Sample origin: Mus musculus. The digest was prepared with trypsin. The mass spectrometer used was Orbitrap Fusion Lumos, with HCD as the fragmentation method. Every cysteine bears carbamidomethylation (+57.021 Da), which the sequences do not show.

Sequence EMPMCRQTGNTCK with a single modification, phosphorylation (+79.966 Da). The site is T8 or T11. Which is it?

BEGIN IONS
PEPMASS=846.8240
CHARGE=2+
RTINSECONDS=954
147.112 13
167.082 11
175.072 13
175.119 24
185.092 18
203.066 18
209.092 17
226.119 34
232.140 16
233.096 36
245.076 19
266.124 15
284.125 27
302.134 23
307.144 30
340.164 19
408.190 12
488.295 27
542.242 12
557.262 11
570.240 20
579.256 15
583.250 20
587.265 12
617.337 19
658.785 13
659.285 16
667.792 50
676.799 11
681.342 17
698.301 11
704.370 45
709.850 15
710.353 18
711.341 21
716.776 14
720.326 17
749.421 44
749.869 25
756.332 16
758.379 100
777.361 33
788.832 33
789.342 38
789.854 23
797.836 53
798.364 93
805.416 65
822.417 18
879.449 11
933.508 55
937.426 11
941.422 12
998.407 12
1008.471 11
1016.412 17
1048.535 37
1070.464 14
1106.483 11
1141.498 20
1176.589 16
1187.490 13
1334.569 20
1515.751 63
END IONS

T8 carries the modification: EMPMCRQT[Phospho]GNTCK. On the basis of y3 at 408.190 and y5 at 579.256, the site that fits is T8, not T11.

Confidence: very strong
Labelled peaks:
- y1, 147.112
- a2, 233.096
- y2, 307.144
- y3, 408.190
- y5, 579.256
- y11-H3PO4^2+, 667.792
- y11^2+, 716.776
- precursor-H3PO4^2+, 797.836
- b8-H3PO4, 1016.412
- y9-H3PO4, 1106.483
- b10-H3PO4, 1187.490
- y11-H3PO4, 1334.569